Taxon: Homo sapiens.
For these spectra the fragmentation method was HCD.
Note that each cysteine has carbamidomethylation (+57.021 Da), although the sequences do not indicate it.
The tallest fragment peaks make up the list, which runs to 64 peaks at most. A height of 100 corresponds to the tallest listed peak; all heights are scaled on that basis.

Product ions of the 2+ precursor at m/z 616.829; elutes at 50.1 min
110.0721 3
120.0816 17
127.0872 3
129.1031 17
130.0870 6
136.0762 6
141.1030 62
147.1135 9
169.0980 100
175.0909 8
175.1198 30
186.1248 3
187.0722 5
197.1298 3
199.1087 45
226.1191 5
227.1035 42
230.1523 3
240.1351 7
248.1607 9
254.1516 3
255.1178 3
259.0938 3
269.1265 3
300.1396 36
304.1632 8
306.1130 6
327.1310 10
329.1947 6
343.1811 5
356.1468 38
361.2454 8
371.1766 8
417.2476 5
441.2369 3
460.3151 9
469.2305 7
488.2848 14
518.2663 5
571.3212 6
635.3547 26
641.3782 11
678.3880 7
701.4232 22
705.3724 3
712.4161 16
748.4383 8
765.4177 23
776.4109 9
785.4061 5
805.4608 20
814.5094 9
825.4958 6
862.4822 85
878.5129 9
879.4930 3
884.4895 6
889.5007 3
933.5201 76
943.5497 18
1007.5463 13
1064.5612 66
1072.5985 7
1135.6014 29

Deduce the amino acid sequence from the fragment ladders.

The uncharged mass of the precursor at m/z 616.829 (2+) is 1231.643 Da.

y-ion ladder, read starting at the C-terminus, from H2O plus a proton (19.018):
y1 175.1198: +156.1020 = R
y2 304.1632: +129.0434 = E
y3 417.2476: +113.0844 = L/I
y4 488.2848: +71.0372 = A
y5 635.3547: +147.0699 = F
y6 748.4383: +113.0836 = L/I
y7 805.4608: +57.0225 = G
y8 862.4822: +57.0214 = G
y9 933.5201: +71.0379 = A
y10 1064.5612: +131.0411 = M
y11 1135.6014: +71.0402 = A
MH+ minus the last y ion: 97.05 = P

b ions read from the N-terminal end; the starting point is a proton (1.007):
b2 169.0980: +168.0907 = tentatively A + P, order unknown
b3 300.1396: +131.0416 = M
b4 371.1766: +71.0370 = A

The matching sequence is PAMAGGLFAIER, which has a calculated mass of 1231.638 Da. These steps cannot tell L from I.

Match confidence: 0.99
Explained peaks: 120.0816 [F immonium], 141.1030 [a2+], 169.0980 [b2+], 175.1198 [y1+], 300.1396 [b3+], 304.1632 [y2+], 343.1811 [a4+], 371.1766 [b4+], 417.2476 [y3+], 488.2848 [y4+], 635.3547 [y5+], 748.4383 [y6+], 805.4608 [y7+], 862.4822 [y8+], 933.5201 [y9+], 1064.5612 [y10+], 1135.6014 [y11+]